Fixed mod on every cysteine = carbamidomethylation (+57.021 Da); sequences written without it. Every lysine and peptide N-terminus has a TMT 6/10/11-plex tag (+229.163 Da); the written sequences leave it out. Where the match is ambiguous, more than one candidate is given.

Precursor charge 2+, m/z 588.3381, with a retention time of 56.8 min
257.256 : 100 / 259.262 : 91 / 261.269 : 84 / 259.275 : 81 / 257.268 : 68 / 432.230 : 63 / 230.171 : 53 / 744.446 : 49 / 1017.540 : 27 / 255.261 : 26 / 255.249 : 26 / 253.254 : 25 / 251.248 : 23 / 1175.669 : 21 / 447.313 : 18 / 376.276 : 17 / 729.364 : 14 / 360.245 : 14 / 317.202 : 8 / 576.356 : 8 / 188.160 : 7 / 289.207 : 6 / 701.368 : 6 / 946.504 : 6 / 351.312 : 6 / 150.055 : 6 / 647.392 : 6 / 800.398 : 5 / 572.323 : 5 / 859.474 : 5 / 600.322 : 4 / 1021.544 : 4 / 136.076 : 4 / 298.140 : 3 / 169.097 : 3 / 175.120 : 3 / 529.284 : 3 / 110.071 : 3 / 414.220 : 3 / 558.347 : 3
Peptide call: SDPAEAK
Probability correct: 0.99
Theoretical neutral mass: 1174.6599 Da | Matched intensity: 33% | Bonds covered: 6 of 6 | Protein: Amyloid beta A4 protein (MGAL_10B044903, A0A8B6FT12) | Protein positions: 381-387 | Order not fixed by the main ion series: none
Peak identities:
432.230	b2
230.171	cleaved tag
744.446	y5
1175.669	precursor
447.313	y2
376.276	y1
729.364	b5
317.202	b1
576.356	y3
289.207	a1
701.368	a5
647.392	y4
800.398	b6
572.323	a4
859.474	y6
600.322	b4
298.140	int(PAE)
529.284	b3
414.220	b2-H2O
558.347	y3-H2O

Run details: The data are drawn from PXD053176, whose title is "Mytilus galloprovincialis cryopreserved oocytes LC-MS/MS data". In terms of species, the sample is from Mytilus galloprovincialis. The digestion used trypsin. Tandem mass spectra were obtained on LTQ Orbitrap Elite.